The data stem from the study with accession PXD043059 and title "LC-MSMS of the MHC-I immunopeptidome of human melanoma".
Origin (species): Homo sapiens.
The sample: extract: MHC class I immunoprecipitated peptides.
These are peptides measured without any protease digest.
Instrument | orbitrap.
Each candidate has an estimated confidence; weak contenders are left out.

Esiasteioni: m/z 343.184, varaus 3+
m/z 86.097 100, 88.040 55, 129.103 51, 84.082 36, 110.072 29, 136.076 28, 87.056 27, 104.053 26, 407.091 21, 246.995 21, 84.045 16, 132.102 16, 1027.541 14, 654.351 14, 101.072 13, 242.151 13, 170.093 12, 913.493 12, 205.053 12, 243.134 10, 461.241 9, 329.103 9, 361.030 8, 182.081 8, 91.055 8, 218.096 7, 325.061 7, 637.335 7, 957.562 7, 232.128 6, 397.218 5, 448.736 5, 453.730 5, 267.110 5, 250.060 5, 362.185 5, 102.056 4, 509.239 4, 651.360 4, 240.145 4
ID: NMKKEHQL [0.99]
Chemical formula: C43H74N14O13S | Bonds covered: 4 of 7 | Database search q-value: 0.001 | Organism: Homo sapiens | Precursor neutral mass: 1026.530 Da | Order taken from the database: M2-K3, K4-E5, H6-Q7
Annotation:
84.05: immonium E-H2O
84.08: immonium K-NH3
86.10: immonium L/I
87.06: a1
101.07: immonium Q
102.06: immonium E
104.05: immonium M
110.07: immonium H
132.10: y1
218.10: a2
242.15: y2-H2O
243.13: y2-NH3
267.11: internal EH
397.22: y3
448.74: y7-NH3++
509.24: y4-NH3
637.34: y5-NH3
654.35: y5
913.49: y7
1027.54: p